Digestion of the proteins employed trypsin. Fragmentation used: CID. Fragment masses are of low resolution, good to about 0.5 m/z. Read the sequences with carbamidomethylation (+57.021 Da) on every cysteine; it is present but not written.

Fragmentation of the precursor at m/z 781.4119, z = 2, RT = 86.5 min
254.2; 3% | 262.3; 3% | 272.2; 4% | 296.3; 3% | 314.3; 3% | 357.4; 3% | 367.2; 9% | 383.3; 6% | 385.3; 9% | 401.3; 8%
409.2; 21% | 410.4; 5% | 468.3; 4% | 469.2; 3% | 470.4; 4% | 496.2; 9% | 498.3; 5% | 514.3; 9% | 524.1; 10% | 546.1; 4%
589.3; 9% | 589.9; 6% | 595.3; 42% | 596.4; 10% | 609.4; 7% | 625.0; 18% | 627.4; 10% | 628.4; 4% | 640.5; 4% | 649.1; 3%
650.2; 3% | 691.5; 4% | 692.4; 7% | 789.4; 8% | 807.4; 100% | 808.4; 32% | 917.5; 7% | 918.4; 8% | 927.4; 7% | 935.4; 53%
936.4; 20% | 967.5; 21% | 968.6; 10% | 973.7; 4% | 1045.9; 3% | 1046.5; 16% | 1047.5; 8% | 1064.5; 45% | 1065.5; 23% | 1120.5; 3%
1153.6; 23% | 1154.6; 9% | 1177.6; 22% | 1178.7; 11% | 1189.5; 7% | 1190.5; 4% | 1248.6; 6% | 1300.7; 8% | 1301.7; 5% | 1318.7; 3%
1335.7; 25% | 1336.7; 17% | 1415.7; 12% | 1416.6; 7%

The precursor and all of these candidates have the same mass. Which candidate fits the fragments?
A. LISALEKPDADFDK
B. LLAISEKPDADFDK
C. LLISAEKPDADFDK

LISALEKPDADFDK (A). A count of matched b and y ions gives 21 for A, 15 for B and 15 for C.

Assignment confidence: secure
Marked peaks:
* 262.3 = y2
* 296.3 = b3-H2O
* 314.3 = b3
* 357.4 = a4
* 367.2 = b4-H2O
* 385.3 = b4
* 409.2 = y3
* 410.4 = y3 M+1
* 468.3 = y8^2
* 470.4 = a5
* 498.3 = b5
* 589.3 = y10^2
* 595.3 = y5
* 596.4 = y5 M+1
* 609.4 = b6-H2O
* 625.0 = y11^2
* 627.4 = b6
* 628.4 = b6 M+1
* 692.4 = y6-H2O
* 789.4 = y7-H2O
* 807.4 = y7
* 808.4 = y7 M+1
* 917.5 = y8-H2O
* 918.4 = y8-NH3
* 935.4 = y8
* 936.4 = y8 M+1
* 967.5 = b9
* 968.6 = b9 M+1
* 1046.5 = y9-H2O
* 1064.5 = y9
* 1065.5 = y9 M+1
* 1153.6 = b11
* 1154.6 = b11 M+1
* 1177.6 = y10
* 1178.7 = y10 M+1
* 1248.6 = y11
* 1300.7 = b12
* 1301.7 = b12 M+1
* 1318.7 = y12-NH3
* 1335.7 = y12
* 1336.7 = y12 M+1
* 1415.7 = b13
* 1416.6 = b13 M+1